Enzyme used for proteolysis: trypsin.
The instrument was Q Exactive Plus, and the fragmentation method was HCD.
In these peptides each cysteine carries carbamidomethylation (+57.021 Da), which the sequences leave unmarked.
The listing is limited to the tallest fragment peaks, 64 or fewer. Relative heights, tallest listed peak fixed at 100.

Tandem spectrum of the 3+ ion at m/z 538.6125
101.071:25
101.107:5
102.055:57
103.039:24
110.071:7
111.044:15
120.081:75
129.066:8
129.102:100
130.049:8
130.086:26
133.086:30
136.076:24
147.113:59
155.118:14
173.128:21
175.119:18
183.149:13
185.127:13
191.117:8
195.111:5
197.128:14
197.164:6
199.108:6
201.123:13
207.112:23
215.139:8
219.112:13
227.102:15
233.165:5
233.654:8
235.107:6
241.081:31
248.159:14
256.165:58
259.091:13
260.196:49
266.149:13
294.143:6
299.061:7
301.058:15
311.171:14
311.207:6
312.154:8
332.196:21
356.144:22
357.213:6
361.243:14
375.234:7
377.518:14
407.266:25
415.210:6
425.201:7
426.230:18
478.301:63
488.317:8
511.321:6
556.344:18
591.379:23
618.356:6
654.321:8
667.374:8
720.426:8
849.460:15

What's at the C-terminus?
K, lysine.

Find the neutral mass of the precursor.
Subtract 1.00728 from the m/z and multiply the result by 3: 1612.816 Da.

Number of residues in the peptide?
Residue count: 13.

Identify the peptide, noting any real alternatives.
KVES(+79.97)LQEEIAFLK (near certain, 99%)

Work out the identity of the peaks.
101.071 is imm(Q) | 101.107 is a1+ | 102.055 is imm(E) | 120.081 is imm(F) | 129.102 is y1-H2O+ | 130.086 is y1-NH3+ | 147.113 is y1+ | 260.196 is y2+ | 332.196 is internal-IAF | 357.213 is b3+ | 407.266 is y3+ | 426.230 is b4-H3PO4+ | 478.301 is y4+ | 591.379 is y5+ | 667.374 is b6-H3PO4+ | 720.426 is y6+ | 849.460 is y7+

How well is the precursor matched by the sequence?
The error is +2.7 ppm relative to the theoretical m/z of 538.6111.

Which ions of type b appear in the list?
b3.